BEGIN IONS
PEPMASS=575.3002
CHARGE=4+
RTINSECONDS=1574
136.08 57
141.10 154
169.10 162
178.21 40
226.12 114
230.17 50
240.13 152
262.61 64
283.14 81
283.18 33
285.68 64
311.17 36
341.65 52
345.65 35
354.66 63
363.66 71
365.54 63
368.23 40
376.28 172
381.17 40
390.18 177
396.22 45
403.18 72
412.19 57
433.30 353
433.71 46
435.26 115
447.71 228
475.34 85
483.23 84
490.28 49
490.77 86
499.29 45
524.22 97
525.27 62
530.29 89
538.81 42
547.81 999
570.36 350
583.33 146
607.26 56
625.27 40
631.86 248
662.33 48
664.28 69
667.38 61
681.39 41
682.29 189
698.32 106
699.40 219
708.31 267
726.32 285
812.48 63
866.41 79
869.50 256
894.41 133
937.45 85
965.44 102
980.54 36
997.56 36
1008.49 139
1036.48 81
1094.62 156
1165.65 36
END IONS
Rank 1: HRDDTTPAAAPAPQGLEHGK(tmt) [high, 99%]
Elemental formula: C95[13C]4H157N30[15N]O32 | Monoisotopic mass: 2297.1715 Da | Bonds covered: 16 of 19 | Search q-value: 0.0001 | Protein's organism: Mus musculus | Measured neutral mass: 2297.172 Da | Residues whose order the peaks leave open: H1-D4
Identified fragments: 141.10 -> int. PA-CO; 169.10 -> int. PA; 226.12 -> int. PQ; 230.17 -> intact tag; 240.13 -> int. PAA; 262.61 -> b4²⁺; 283.14 -> int. PQG; 285.68 -> y3²⁺; 311.17 -> int. PAAA; 354.66 -> b6-H2O²⁺; 363.66 -> b6²⁺; 365.54 -> y8³⁺; 376.28 -> y1; 396.22 -> int. PQGL; 403.18 -> b7-H2O²⁺; 412.19 -> b7²⁺; 433.30 -> y2; 435.26 -> y6²⁺; 447.71 -> b8²⁺; 483.23 -> b9²⁺; 490.28 -> y7-H2O²⁺; 490.77 -> y7-NH3²⁺; 499.29 -> y7²⁺; 524.22 -> b4; 525.27 -> int. PQGLE; 538.81 -> y8-H2O²⁺; 547.81 -> y8²⁺; 570.36 -> y3; 583.33 -> y9²⁺; 607.26 -> b5-H2O; 625.27 -> b5; 631.86 -> y10²⁺; 662.33 -> int. PQGLEH; 667.38 -> y11²⁺; 681.39 -> y4-H2O; 698.32 -> a6; 699.40 -> y4; 708.31 -> b6-H2O; 726.32 -> b6; 812.48 -> y5; 866.41 -> a8; 869.50 -> y6; 894.41 -> b8; 937.45 -> a9; 965.44 -> b9; 980.54 -> y7-NH3; 997.56 -> y7; 1008.49 -> a10; 1036.48 -> b10; 1094.62 -> y8; 1165.65 -> y9

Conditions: Species: Mus musculus. Sample conditions: run type: fraction series; material: liver; genotype: Hlcs floxed; time: 24 h fasted; tmt mix: eGFP-injected control and iCre-injected Hlcs liver knockout; fraction: 5. Proteolysis was carried out with trypsin. Instrument and fragmentation method: Orbitrap Fusion Lumos, HCD.